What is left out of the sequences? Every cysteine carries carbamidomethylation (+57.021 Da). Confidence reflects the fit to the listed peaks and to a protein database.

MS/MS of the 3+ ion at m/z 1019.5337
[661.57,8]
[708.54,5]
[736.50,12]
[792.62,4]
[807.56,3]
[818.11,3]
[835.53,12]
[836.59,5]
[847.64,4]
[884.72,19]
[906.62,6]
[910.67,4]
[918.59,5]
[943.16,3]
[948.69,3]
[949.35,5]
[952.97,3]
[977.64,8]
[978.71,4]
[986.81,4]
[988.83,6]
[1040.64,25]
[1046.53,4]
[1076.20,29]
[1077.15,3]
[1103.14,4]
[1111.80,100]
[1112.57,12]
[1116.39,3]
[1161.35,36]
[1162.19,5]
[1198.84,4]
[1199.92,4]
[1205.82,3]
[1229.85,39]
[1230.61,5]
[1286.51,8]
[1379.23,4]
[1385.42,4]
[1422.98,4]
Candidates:
1. VLSDALHVAASPQPSPGPSLREGEPFELR, 99%
PTMs: none
Elemental formula: C135H214N38O43
Calculated monoisotopic mass: 3055.5727 Da
Mass error: +2.1 ppm
Intensity explained: 82%
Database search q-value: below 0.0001
Protein's organism: Bos taurus
Observed mass: 3055.579 Da
Residues the ladder does not order: V1-L2, D4-A5, S11-P12, P14-S15, P16-E22, G23-E24, P25-E27, L28-R29
Interpreted peaks: [(661.57, "y5"), (708.54, "a7"), (736.50, "b7"), (792.62, "y14^2"), (807.56, "a8"), (835.53, "b8"), (836.59, "b8+i"), (847.64, "y7"), (884.72, "y16^2"), (906.62, "b9"), (948.69, "y17^2"), (977.64, "b10"), (978.71, "b10+i"), (1040.64, "y19^2"), (1076.20, "y20^2"), (1111.80, "y21^2"), (1161.35, "y22^2"), (1198.84, "b24^2"), (1229.85, "y23^2"), (1286.51, "y24^2"), (1379.23, "y26^2"), (1385.42, "b27^2"), (1422.98, "y27^2")]

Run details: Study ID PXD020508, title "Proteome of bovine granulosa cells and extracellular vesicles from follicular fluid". Derived from Bos taurus. Sample details: material: follicular fluid extracellular vesicles; setting: small antral follicles 3-6 mm; extract: SDS-PAGE 10 bands, in-gel trypsin digest. The sample was digested using trypsin. The mass spectrometer was LTQ Orbitrap Velos. Fragments were measured at unit resolution, so match them within 0.5 m/z.